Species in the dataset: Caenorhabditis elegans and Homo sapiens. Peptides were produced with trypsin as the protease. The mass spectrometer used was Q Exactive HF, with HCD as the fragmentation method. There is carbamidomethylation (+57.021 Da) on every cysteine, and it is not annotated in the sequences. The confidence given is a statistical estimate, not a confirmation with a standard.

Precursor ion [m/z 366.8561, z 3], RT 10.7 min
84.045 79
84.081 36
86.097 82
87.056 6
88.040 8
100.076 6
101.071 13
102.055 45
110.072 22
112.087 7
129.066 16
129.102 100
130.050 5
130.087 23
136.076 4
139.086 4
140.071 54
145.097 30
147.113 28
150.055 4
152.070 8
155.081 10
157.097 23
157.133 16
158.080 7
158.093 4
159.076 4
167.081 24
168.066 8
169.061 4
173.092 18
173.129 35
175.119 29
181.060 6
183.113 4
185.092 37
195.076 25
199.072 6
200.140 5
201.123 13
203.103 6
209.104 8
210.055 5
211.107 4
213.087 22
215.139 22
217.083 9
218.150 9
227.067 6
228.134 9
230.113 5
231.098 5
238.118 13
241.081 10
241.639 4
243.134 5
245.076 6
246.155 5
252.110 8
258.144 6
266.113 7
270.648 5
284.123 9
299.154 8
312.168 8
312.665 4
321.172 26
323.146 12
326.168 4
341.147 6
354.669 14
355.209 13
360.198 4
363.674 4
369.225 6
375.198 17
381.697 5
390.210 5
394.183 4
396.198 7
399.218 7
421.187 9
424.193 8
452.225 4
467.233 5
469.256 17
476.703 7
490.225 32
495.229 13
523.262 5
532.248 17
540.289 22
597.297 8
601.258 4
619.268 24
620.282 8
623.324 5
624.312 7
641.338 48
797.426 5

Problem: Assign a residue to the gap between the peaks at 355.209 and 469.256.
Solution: Subtraction gives 114.047, which matches the residue mass of asparagine (N) (114.043).

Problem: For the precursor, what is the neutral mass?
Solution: Computed: 1097.546 Da. Method: (m/z − 1.00728) × 3.

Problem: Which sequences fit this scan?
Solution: ETAGVTANHAK (very strong)

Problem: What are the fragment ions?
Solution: immonium E-H2O at 84.05, immonium K-NH3 at 84.08, immonium N at 87.06, a(1) at 102.06, immonium H at 110.07, y(1)-H2O at 129.10, y(1)-NH3 at 130.09, y(1) at 147.11, y(2)-H2O at 200.14, y(2)-NH3 at 201.12, a(2) at 203.10, b(2)-H2O at 213.09, y(2) at 218.15, AGV internal at 228.13, TAG internal at 230.11, b(2) at 231.10, GVT internal at 258.14, y(5)++ at 270.65, b(3)-H2O at 284.12, y(6)-H2O++ at 312.17, y(6)++ at 321.17, ANH internal at 323.15, b(4)-H2O at 341.15, y(3) at 355.21, y(8)-H2O++ at 390.21, ANHA internal at 394.18, y(8)++ at 399.22, TANH internal at 424.19, y(4)-NH3 at 452.23, y(4) at 469.26, y(5)-NH3 at 523.26, y(5) at 540.29, y(6)-H2O at 623.32, y(6)-NH3 at 624.31, y(6) at 641.34, y(8) at 797.43

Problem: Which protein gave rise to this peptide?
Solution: Barrier-to-autointegration factor 1 (baf-1, Q03565, Caenorhabditis elegans), residues 65 to 75.

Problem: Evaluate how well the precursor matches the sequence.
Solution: Referenced to the computed m/z of 366.8561, the error is -0.1 ppm.

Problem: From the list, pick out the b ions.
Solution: b2.

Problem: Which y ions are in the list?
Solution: y1, y2, y3, y4, y5, y6 and y8.